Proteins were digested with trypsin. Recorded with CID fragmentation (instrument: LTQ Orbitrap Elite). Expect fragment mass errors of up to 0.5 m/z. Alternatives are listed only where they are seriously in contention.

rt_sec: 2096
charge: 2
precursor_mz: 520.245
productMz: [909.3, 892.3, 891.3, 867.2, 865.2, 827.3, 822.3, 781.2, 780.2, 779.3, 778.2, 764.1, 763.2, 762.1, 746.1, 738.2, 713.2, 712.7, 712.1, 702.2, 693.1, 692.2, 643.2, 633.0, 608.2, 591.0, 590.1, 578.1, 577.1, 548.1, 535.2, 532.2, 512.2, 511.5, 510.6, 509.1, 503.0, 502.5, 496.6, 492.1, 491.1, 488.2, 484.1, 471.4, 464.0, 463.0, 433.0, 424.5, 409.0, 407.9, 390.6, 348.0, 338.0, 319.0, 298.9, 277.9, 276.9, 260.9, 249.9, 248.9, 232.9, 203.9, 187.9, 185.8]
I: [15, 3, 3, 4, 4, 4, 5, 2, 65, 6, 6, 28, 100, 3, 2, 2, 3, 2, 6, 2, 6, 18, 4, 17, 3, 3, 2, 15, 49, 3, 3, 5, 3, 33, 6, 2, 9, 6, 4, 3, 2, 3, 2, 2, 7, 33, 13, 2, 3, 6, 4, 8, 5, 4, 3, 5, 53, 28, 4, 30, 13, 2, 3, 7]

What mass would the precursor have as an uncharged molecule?
1038.475 Da [(m/z − 1.00728) × 2].

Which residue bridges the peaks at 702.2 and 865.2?
The difference is 163.0, which corresponds to tyrosine (Y), residue mass 163.1.

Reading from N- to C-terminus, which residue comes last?
R, that is, arginine.

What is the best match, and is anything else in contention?
FEADPAAYR - very strong, 99%

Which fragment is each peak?
248.9 a2+ | 276.9 b2+ | 338.0 y2+ | 348.0 b3+ | 463.0 b4+ | 464.0 b4+ isotope | 511.5 parent-H2O++ | 577.1 y5+ | 578.1 y5+ isotope | 692.2 y6+ | 693.1 y6+ isotope | 702.2 b7+ | 763.2 y7+ | 764.1 y7+ isotope | 865.2 b8+ | 892.3 y8+

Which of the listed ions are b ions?
b2, b3, b4, b7 and b8.

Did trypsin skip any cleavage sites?
None were missed.

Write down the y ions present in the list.
y2, y5, y6, y7 and y8.

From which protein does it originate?
Copper-transporting P-type ATPase (actP, Q9X5V3, Rhizobium leguminosarum), residues 116 to 124 (not unique: other genes encoding it, 1).